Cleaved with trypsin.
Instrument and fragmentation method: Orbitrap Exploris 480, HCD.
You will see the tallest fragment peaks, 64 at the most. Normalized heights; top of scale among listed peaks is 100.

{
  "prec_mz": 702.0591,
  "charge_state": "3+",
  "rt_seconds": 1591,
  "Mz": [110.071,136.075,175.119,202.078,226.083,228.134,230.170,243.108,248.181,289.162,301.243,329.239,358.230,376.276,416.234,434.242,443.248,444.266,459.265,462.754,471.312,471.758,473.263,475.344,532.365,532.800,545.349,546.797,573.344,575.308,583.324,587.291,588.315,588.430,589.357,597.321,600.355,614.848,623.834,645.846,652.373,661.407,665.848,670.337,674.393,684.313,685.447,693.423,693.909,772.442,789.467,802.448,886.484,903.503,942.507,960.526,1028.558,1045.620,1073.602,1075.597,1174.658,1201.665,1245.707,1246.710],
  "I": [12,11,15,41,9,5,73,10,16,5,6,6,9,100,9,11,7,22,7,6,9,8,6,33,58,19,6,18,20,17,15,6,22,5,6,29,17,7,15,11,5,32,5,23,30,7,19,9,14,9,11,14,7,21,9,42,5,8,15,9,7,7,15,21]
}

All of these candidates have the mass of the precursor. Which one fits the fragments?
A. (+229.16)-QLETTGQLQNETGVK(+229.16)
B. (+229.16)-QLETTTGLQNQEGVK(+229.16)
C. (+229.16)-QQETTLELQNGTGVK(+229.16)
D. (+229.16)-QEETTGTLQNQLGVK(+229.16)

B fits best. Matches among the b and y ions: 8 for A, 13 for B, 6 for C and 4 for D.

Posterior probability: 99%
Fragment ions: {"y1": 376.276, "y2": 475.344, "y3": 532.365, "y4": 661.407, "y5": 789.467, "b1": 358.230, "b2": 471.312, "b3": 600.355, "b5": 802.448, "b6": 903.503, "b7": 960.526, "b8": 1073.602, "b9": 1201.665, "y5-NH3": 772.442, "b3-NH3": 583.324, "b7-H2O": 942.507, "whole tag": 230.170}